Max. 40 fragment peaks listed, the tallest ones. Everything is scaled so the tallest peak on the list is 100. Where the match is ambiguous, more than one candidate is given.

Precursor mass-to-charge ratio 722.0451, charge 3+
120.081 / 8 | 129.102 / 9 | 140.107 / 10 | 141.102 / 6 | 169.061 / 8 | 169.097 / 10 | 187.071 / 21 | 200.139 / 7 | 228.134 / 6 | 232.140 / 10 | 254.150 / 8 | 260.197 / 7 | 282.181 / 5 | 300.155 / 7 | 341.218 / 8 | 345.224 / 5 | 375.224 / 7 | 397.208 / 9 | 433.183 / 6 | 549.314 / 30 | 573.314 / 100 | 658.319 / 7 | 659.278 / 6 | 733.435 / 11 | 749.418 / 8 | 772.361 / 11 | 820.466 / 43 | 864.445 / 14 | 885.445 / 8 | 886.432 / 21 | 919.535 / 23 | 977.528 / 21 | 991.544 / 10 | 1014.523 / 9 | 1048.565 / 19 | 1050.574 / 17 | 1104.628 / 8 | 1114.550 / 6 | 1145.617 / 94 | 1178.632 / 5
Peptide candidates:
  FGGGNPELLTQMVSK(+56.03)GFLGR, 0.90
Mods: propionylation on K15
Precursor error: -0.5 ppm
Explained intensity: 30%
Source protein: Trifunctional enzyme subunit alpha, mitochondrial (HADHA, P40939)
Organism: Homo sapiens
Neutral mass: 2163.113 Da
Peaks accounted for:
120.081 / 8 imm. F | 129.102 / 9 unassigned | 140.107 / 10 unassigned | 141.102 / 6 unassigned | 169.061 / 8 unassigned | 169.097 / 10 unassigned | 187.071 / 21 unassigned | 200.139 / 7 unassigned | 228.134 / 6 unassigned | 232.140 / 10 y2 | 254.150 / 8 unassigned | 260.197 / 7 unassigned | 282.181 / 5 unassigned | 300.155 / 7 unassigned | 341.218 / 8 unassigned | 345.224 / 5 y3 | 375.224 / 7 unassigned | 397.208 / 9 unassigned | 433.183 / 6 b5 | 549.314 / 30 y5 | 573.314 / 100 unassigned | 658.319 / 7 unassigned | 659.278 / 6 b7 | 733.435 / 11 y6 | 749.418 / 8 unassigned | 772.361 / 11 b8 | 820.466 / 43 y7 | 864.445 / 14 unassigned | 885.445 / 8 b9 | 886.432 / 21 unassigned | 919.535 / 23 y8 | 977.528 / 21 unassigned | 991.544 / 10 unassigned | 1014.523 / 9 unassigned | 1048.565 / 19 unassigned | 1050.574 / 17 y9 | 1104.628 / 8 unassigned | 1114.550 / 6 b11 | 1145.617 / 94 unassigned | 1178.632 / 5 y10

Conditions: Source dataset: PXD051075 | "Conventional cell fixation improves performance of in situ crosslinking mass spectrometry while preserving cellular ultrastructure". The study's record names Escherichia coli and Homo sapiens. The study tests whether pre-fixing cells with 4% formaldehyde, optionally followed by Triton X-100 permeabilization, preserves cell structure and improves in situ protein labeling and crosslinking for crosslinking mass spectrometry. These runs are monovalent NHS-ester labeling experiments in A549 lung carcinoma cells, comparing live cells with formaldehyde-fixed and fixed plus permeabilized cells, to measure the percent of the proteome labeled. Conditions of this sample: strain: A549; material: cells; treatment: 4% formaldehyde fixation; dose: 1 mM labeling reagent; time: 30 min labeling; medium: Ham's F-12K with 10% FBS. Digest: trypsin. Instrument = Orbitrap Eclipse; fragmentation = HCD.